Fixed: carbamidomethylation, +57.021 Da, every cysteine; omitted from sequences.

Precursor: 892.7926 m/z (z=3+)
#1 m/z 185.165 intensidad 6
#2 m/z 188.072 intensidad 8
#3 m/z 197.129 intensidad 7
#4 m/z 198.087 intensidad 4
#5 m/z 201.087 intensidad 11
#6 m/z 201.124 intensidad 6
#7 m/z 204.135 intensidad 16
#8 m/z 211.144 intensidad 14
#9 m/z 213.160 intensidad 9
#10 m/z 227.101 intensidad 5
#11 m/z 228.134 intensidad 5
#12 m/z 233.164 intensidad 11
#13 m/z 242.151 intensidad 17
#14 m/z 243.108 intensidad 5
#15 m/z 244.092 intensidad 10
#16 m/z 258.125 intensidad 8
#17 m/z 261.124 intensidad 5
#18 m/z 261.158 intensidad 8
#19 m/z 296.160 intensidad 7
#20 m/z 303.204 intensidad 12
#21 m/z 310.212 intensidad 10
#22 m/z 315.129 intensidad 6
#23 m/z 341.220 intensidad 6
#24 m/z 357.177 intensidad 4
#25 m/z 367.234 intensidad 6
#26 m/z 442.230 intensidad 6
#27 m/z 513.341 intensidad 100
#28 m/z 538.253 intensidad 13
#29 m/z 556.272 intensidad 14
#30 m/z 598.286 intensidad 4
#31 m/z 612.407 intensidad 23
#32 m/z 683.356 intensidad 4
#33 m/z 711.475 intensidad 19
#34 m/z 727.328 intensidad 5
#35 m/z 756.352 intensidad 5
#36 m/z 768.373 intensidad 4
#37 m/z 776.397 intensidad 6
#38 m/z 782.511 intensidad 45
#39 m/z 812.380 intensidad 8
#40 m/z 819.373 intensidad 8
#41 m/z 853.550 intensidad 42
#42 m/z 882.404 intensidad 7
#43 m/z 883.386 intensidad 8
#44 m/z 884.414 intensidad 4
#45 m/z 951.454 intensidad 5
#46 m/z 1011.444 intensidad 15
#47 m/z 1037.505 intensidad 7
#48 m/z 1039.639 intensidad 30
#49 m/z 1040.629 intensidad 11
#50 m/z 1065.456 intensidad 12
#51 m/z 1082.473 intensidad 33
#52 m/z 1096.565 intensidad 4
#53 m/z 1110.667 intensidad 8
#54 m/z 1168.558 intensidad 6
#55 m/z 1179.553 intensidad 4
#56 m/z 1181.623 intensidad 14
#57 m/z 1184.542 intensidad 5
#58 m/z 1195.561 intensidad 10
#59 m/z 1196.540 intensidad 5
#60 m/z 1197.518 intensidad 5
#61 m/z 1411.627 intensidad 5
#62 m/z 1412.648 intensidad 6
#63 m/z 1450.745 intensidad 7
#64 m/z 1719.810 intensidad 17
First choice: EAIQNPNDEALQDQAWAAVVPLVGK, probability 99%
Modified residues: none
Elemental formula: C118H186N32O39
Error: +0.2 ppm
Explained intensity: 71%
Backbone bonds with an ion: 16 of 24
Protein's organism: Danio rerio
Observed mass: 2675.356 Da
Marked peaks:
y2: 204.135
y3: 303.204
y5: 513.341
y6: 612.407
y7: 711.475
y8: 782.511
y9: 853.550
y10: 1039.639
y11: 1110.667
b2: 201.087
b4: 442.230
b5: 556.272
b8: 882.404
b9: 1011.444
b10: 1082.473
b11: 1195.561
b3-H2O: 296.160
b5-H2O: 538.253
b10-NH3: 1065.456
int(LV-CO): 185.165
int(VP): 197.129
int(PL): 211.144
int(LV): 213.160
int(IQ): 242.151
int(QN): 243.108
int(QD): 244.092
int(AW): 258.125
int(VPL): 310.212
int(DQA): 315.129
int(AAVV): 341.220
int(LQD): 357.177
int(AVVP): 367.234

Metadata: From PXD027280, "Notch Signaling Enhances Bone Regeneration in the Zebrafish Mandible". Species: Danio rerio. Recorded for this sample: material: regenerating mandible tissue. Protease used: trypsin. Spectra were acquired on Q Exactive HF. Fragment peaks have been charge-reduced to 1+ wherever their charge could be determined.